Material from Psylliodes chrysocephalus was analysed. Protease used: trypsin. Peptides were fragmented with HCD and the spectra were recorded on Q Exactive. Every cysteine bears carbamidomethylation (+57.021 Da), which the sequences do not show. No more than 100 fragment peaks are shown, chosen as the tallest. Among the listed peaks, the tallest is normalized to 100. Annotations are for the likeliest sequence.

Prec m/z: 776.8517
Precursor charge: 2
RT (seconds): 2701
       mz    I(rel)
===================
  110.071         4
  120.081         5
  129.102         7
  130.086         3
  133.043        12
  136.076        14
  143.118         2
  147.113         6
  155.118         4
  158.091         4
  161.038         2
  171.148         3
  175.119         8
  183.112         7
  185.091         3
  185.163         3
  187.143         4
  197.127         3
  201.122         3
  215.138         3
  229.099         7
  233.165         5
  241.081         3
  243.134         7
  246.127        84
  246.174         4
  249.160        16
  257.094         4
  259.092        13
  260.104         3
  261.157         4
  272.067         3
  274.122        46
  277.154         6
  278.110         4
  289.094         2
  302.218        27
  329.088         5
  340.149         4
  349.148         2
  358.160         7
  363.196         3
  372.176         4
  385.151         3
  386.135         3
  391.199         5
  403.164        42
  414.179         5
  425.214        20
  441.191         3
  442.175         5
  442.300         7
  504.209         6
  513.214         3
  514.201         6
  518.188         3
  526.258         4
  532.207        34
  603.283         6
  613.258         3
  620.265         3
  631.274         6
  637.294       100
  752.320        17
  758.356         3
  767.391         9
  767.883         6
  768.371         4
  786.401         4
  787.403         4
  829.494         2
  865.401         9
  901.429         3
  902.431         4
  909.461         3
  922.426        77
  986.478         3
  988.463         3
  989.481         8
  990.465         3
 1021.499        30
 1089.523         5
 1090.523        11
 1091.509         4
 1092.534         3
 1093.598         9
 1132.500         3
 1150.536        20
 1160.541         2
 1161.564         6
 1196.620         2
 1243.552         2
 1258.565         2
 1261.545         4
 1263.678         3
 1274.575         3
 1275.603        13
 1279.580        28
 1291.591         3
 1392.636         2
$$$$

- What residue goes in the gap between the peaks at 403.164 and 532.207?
  Measured gap 129.043 versus residue mass 129.043: a match to glutamate (E).

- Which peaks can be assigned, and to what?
  175.119 -> y1 | 425.214 -> y3 | 637.294 -> y5 | 752.320 -> y6 | 865.401 -> y7 | 922.426 -> y8 | 1021.499 -> y9 | 1150.536 -> y10 | 1279.580 -> y11 | 274.122 -> b2 | 403.164 -> b3 | 532.207 -> b4 | 631.274 -> b5 | 158.091 -> y1-NH3 | 620.265 -> y5-NH3 | 385.151 -> b3-H2O | 514.201 -> b4-H2O | 133.043 -> a1 | 246.127 -> a2 | 504.209 -> a4 | 603.283 -> a5 | 215.138 -> LE-CO internal | 241.081 -> EE-H2O internal | 243.134 -> LE internal | 259.092 -> EE internal | 340.149 -> EEV-H2O internal | 358.160 -> EEV internal | 372.176 -> LEE internal | 136.076 -> imm. Y

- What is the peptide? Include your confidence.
  CLEEVGLDPDSYR [99%]